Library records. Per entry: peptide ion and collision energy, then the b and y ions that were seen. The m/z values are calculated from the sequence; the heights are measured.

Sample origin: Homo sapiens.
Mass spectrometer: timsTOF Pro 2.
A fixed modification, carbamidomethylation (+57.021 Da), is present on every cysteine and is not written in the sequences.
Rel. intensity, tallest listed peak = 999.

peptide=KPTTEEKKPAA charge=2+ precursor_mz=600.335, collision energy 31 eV
258.145=596 (y3+)
327.203=210 (b3+)
386.240=177 (y4+)
514.335=403 (y5+)
557.293=161 (b5+)
686.336=741 (b6+)
772.420=387 (y7+)
814.430=999 (b7+)
873.468=161 (y8+)
942.525=677 (b8+)
1071.568=161 (y10+)

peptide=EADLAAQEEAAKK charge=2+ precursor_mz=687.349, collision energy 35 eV
316.114=728 (b3+)
346.245=495 (y3+)
417.282=290 (y4+)
429.198=224 (b4+)
500.235=205 (b5+)
546.325=290 (y5+)
571.272=420 (b6+)
675.367=430 (y6+)
803.426=112 (y7+)
874.463=999 (y8+)
945.500=336 (y9+)
1028.453=495 (b10+)
1058.584=495 (y10+)
1173.611=93 (y11+)

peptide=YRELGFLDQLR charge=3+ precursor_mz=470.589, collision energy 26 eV
310.164=293 (b5++)
320.172=351 (b2+)
416.262=500 (y3+)
449.214=130 (b3+)
531.289=999 (y4+)
562.298=67 (b4+)
619.320=706 (b5+)
644.373=322 (y5+)
766.388=466 (b6+)
791.441=115 (y6+)
848.462=106 (y7+)
1122.558=125 (b9+)

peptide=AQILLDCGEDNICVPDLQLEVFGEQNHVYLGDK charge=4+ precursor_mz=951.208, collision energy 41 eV
313.187=275 (b3+)
319.161=587 (y3+)
426.271=537 (b4+)
537.272=137 (y9++)
539.355=300 (b5+)
595.309=287 (y5+)
654.382=612 (b6+)
694.377=400 (y6+)
831.436=325 (y7+)
938.465=125 (y16++)
1000.477=537 (b9+)
1073.537=162 (y9+)
1101.047=999 (y19++)
1150.582=337 (y20++)
1230.597=899 (y21++)
1259.601=137 (y11+)
1342.631=587 (b12+)
1406.670=475 (y12+)

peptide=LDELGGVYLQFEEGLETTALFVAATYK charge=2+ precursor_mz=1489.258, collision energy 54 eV
411.224=208 (y3+)
684.356=208 (b7+)
799.435=999 (y7+)
983.556=520 (y9+)
1185.651=874 (y11+)
1314.694=770 (y12+)

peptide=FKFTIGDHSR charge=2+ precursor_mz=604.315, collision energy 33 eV
262.151=105 (y2+)
276.171=223 (b2+)
399.210=386 (y3+)
423.239=651 (b3+)
514.237=172 (y4+)
524.287=89 (b4+)
571.258=999 (y5+)
637.371=144 (b5+)
684.342=361 (y6+)
785.390=453 (y7+)
809.419=73 (b7+)
932.458=578 (y8+)
1060.553=121 (y9+)

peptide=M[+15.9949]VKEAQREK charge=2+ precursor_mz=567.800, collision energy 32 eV
432.257=447 (y3+)
504.249=789 (b4+)
560.315=657 (y4+)
575.286=999 (b5+)
631.352=868 (y5+)
760.395=815 (y6+)

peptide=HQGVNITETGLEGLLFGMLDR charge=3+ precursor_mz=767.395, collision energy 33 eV
325.174=638 (b6++)
534.270=234 (y4+)
591.292=266 (y5+)
649.342=383 (b6+)
668.828=999 (b13++)
725.370=500 (b14++)
738.360=404 (y6+)
750.389=106 (b7+)
851.444=425 (y7+)
1021.550=436 (y9+)
1037.501=223 (b10+)
1150.585=553 (b11+)
1279.628=298 (b12+)
1320.698=234 (y12+)

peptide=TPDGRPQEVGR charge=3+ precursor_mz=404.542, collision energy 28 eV
232.140=83 (y2+)
314.135=60 (b3+)
331.209=138 (y3+)
343.185=289 (y6++)
376.688=198 (b7++)
421.236=114 (y7++)
441.209=76 (b8++)
449.746=999 (y8++)
460.251=266 (y4+)
490.743=132 (b9++)
507.260=823 (y9++)
519.254=68 (b10++)
555.786=122 (y10++)
588.310=192 (y5+)
685.363=574 (y6+)
752.369=23 (b7+)

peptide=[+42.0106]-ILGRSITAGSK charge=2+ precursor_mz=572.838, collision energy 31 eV
362.203=361 (y4+)
463.251=850 (y5+)
569.341=999 (b5+)
576.335=478 (y6+)
682.425=372 (b6+)
783.472=234 (b7+)
998.563=584 (b10+)

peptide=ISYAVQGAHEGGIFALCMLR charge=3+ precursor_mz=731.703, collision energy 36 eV
288.203=413 (y2+)
364.187=299 (b3+)
419.243=333 (y3+)
435.224=253 (b4+)
455.736=321 (y7++)
528.759=999 (b10++)
557.270=769 (b11++)
579.274=574 (y4+)
585.781=344 (b12++)
692.358=884 (y5+)
702.350=379 (y12++)
763.395=678 (y6+)
766.379=333 (y14++)
790.409=126 (b8+)
879.943=896 (y16++)
910.464=666 (y7+)
915.461=115 (y17++)
996.993=321 (y18++)
1040.509=838 (y19++)
1080.569=413 (y9+)
1113.532=276 (b11+)
1137.591=539 (y10+)
1170.554=609 (b12+)
1266.633=115 (y11+)
1283.638=436 (b13+)
1403.692=149 (y12+)
1474.729=402 (y13+)
1659.809=264 (y15+)

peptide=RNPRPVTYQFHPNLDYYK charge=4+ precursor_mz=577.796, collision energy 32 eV
271.151=291 (b2+)
310.176=699 (y2+)
360.717=999 (b6++)
411.241=708 (b7++)
456.727=340 (y7++)
473.239=514 (y3+)
492.772=562 (b8++)
556.802=534 (b9++)
588.266=291 (y4+)
630.336=834 (b10++)
698.865=960 (b11++)
701.350=213 (y5+)
720.426=534 (b6+)
815.393=369 (y6+)
844.409=97 (y13++)
912.446=495 (y7+)
1112.596=427 (b9+)